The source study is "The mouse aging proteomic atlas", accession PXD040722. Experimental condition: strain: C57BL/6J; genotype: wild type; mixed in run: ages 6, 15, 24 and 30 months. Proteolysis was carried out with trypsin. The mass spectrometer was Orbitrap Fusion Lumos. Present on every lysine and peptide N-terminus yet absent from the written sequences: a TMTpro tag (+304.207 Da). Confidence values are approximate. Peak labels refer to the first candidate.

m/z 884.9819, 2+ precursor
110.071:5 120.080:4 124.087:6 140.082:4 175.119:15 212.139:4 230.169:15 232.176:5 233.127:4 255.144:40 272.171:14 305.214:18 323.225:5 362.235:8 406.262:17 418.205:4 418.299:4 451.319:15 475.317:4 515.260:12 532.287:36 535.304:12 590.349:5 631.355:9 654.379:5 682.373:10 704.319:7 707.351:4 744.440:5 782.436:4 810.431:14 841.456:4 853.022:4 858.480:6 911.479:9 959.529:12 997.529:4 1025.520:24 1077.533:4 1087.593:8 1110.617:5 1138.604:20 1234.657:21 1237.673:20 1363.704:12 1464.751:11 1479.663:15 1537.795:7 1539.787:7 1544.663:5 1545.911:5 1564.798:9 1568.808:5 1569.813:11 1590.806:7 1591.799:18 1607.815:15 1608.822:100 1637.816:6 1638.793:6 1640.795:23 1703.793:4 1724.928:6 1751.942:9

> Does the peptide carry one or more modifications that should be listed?
No reportable modification.

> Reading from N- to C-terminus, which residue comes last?
Arginine [R].

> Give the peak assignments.
- F immonium, 120.080
- y1, 175.119
- y2-NH3, 255.144
- y2, 272.171
- cleaved tag, 305.214
- b1, 406.262
- y3-NH3, 418.205
- y4-NH3, 515.260
- y4, 532.287
- b2, 535.304
- y5, 631.355
- a3, 654.379
- b3, 682.373
- y6, 744.440
- a4, 782.436
- b4, 810.431
- y7-NH3, 841.456
- y7, 858.480
- b5, 911.479
- y8, 959.529
- a6, 997.529
- b6, 1025.520
- y9, 1087.593
- a7, 1110.617
- b7, 1138.604
- y10, 1234.657
- b8, 1237.673
- y11, 1363.704

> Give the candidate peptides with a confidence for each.
1) TEFQTNLVPYPR [99%]

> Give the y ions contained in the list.
y1, y2, y4, y5, y6, y7, y8, y9, y10 and y11.

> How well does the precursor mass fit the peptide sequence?
From the calculated m/z, 884.9813, an error of +0.7 ppm follows.

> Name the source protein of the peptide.
Tubulin alpha-1A chain (Tuba1a, P68369), residues 253 to 264 (shared; other genes: 7).